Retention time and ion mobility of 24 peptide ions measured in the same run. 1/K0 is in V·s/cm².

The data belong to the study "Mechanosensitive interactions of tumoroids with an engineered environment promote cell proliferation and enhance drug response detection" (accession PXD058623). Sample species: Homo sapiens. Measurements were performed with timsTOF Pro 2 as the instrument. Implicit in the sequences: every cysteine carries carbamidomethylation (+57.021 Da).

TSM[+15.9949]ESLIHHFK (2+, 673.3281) RT 13.4 min; 1/K0 = 0.937
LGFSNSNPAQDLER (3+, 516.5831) RT 18.6 min; 1/K0 = 0.831
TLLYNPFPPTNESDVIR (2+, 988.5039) RT 35.7 min; 1/K0 = 1.138
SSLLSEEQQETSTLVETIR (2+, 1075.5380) RT 36.5 min; 1/K0 = 1.174
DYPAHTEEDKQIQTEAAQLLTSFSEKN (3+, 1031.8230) RT 37.7 min; 1/K0 = 1.031
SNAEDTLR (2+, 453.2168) RT 8.3 min; 1/K0 = 0.776
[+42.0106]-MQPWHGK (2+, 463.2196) RT 17.4 min; 1/K0 = 0.760
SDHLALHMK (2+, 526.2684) RT 11.1 min; 1/K0 = 0.838
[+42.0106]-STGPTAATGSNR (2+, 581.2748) RT 8.7 min; 1/K0 = 0.885
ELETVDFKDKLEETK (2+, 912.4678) RT 22.5 min; 1/K0 = 1.136
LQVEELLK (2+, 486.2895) RT 30.2 min; 1/K0 = 0.808
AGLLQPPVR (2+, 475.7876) RT 22.9 min; 1/K0 = 0.800
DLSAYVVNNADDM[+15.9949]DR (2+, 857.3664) RT 20.4 min; 1/K0 = 1.051
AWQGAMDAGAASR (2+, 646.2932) RT 16.1 min; 1/K0 = 0.893
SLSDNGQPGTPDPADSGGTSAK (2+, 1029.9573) RT 12.3 min; 1/K0 = 1.106
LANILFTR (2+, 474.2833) RT 30.7 min; 1/K0 = 0.792
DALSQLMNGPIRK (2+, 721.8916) RT 30.7 min; 1/K0 = 0.985
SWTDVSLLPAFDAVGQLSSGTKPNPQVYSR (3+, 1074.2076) RT 41.5 min; 1/K0 = 1.047
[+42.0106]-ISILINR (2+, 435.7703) RT 27.3 min; 1/K0 = 0.766
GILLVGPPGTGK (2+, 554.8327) RT 29.1 min; 1/K0 = 0.857
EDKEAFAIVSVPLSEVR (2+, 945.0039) RT 34.8 min; 1/K0 = 1.123
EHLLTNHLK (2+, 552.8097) RT 9.8 min; 1/K0 = 0.854
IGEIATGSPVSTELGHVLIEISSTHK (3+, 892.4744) RT 40.1 min; 1/K0 = 1.086
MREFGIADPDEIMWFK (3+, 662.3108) RT 38.6 min; 1/K0 = 0.811